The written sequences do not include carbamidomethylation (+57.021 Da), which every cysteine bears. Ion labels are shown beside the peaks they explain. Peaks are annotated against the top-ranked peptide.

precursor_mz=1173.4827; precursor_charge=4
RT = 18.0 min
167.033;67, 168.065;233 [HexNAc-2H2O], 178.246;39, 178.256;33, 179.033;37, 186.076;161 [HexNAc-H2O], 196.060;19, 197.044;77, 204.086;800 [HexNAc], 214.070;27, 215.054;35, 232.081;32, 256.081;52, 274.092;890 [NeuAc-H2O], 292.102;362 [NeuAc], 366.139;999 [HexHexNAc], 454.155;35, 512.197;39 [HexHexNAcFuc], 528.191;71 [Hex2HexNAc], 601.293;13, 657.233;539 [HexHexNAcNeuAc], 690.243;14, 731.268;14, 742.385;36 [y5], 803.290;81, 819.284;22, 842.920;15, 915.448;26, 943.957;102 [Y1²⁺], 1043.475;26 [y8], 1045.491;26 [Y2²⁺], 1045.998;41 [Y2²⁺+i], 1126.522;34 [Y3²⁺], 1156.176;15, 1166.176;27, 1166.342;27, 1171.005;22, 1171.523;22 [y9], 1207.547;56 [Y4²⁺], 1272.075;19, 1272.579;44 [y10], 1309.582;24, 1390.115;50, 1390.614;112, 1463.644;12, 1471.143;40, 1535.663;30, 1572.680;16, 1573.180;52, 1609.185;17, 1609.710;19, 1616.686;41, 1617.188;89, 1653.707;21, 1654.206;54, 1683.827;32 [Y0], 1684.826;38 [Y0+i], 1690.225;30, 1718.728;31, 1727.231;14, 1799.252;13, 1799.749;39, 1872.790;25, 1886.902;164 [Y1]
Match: LAN(HexNAc5Hex6Fuc1NeuAc3)LTQGEDQYYLR (very likely, 90%)
Chemical formula: C189H300N28O108
Error: +3.7 ppm
Intensity explained: 76%
Bonds covered: 4 of 13
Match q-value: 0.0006
From protein: Clusterin (CLU, P10909)
Location: 372-385
Taxon: Homo sapiens
Neutral mass: 4689.902 Da
Order not fixed by the main ion series: L1-L4, G7-D9, Q10-R14

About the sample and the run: Sample origin: Homo sapiens. Experimental condition: material: blood plasma IgG; clinical group: healthy control. The peptides result from digestion with trypsin. Fragment spectra were generated by HCD and measured on Orbitrap Fusion Lumos.